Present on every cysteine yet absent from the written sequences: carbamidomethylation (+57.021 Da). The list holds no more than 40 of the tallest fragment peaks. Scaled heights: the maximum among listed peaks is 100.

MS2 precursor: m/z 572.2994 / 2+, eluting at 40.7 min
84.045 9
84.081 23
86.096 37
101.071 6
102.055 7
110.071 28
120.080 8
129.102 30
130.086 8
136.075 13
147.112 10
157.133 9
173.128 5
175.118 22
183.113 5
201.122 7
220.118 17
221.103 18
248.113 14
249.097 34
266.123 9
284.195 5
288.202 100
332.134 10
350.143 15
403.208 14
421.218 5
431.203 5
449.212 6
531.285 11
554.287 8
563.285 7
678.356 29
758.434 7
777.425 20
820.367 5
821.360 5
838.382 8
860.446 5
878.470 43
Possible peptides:
#1 QHTVFAGDIR - confident, 99%
Modified residues: none
Calculated mass: 1142.5833 Da
Backbone bonds with an ion: 6 of 9
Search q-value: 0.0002
Precursor neutral mass: 1142.584 Da
Order taken from the database: Q1-H2, A6-D8
Assigned peaks:
* 84.045 = Imm-Q-NH3
* 86.096 = Imm-L/I
* 101.071 = a(1)
* 110.071 = Imm-H
* 120.080 = Imm-F
* 173.128 = internal TV-CO
* 175.118 = y(1)
* 183.113 = internal TV-H2O
* 201.122 = internal TV
* 248.113 = b(2)-H2O
* 249.097 = b(2)-NH3
* 266.123 = b(2)
* 288.202 = y(2)
* 350.143 = b(3)-NH3
* 449.212 = b(4)-NH3
* 531.285 = y(5)
* 678.356 = y(6)
* 777.425 = y(7)
* 838.382 = b(8)-H2O
* 878.470 = y(8)

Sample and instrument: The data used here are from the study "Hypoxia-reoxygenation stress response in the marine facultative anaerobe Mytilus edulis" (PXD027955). Organism: Mytilus edulis. Recorded for this sample: material: digestive gland mitochondria; extract: phosphoprotein enrichment; treatment: hypoxia-reoxygenation (10 min anoxia, 15 min reoxygenation). Enzyme used for proteolysis: trypsin. Data were collected on Q Exactive.